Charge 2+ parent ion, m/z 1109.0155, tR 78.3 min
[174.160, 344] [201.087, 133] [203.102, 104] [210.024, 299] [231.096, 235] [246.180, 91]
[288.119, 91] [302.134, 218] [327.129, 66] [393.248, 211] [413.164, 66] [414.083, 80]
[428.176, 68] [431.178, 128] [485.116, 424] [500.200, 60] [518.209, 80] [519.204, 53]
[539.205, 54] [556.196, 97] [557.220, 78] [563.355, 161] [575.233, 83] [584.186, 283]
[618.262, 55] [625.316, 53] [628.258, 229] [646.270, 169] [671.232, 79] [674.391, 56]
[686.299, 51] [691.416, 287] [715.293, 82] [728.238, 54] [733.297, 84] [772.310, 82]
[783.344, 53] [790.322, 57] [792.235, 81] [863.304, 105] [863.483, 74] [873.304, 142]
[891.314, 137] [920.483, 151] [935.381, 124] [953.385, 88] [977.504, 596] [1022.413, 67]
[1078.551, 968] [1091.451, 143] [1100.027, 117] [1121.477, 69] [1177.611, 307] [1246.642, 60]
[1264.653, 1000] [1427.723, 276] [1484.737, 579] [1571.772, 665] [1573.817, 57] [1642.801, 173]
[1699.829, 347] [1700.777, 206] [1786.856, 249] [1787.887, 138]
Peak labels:
y2+ +VK	246.18
y3+ +F	393.25
y5+ +GL	563.36
y6+ +Q	691.42
y9+ +GGD	920.48
y10+ +G	977.50
y11+ +T	1078.55
y12+ +V	1177.61
y13+ +S	1264.65
y14+ +Y	1427.72
y15+ +G	1484.74
y16+ +S	1571.77
y17+ +A	1642.80
y18+ +G	1699.83
y19+ +S	1786.86
b2+ +TE	231.10
b3+ +A	302.13
b4+ +E	431.18
b5+ +S	518.21
b6+ +G	575.23
b7+ +A	646.27
b8+ +S	733.30
b9+ +G	790.32
b10+ +Y	953.39
y6-NH3+	674.39
y13-H2O+	1246.64
b4-H2O+	413.16
b5-H2O+	500.20
b6-H2O+	557.22
b7-H2O+	628.26
b8-H2O+	715.29
b9-H2O+	772.31
b10-H2O+	935.38
b11-H2O+	1022.41
b12-H2O+	1121.48
a2+	203.10
prec-H2O++	1100.03
internal EA	201.09
internal AES	288.12
Putative IDs:
#1 TEAESGASGYSVTGGGDQGLFVK, probability 99%
Calculated mass: 2216.0233 Da | Error: -3.1 ppm | Matched intensity: 73% | Bonds covered: 17 of 22 | Neutral mass: 2216.016 Da | Order taken from the database: T1-E2, G15-D17, G19-L20, V22-K23

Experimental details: This sample is of Cricetulus griseus origin. Sample conditions: strain: CHO-K1 (monoclonal antibody producing); material: cells; medium: SFM-II; treatment: temperature shift to 31 °C. Proteolytic enzyme: trypsin. Acquired on Orbitrap Eclipse with HCD.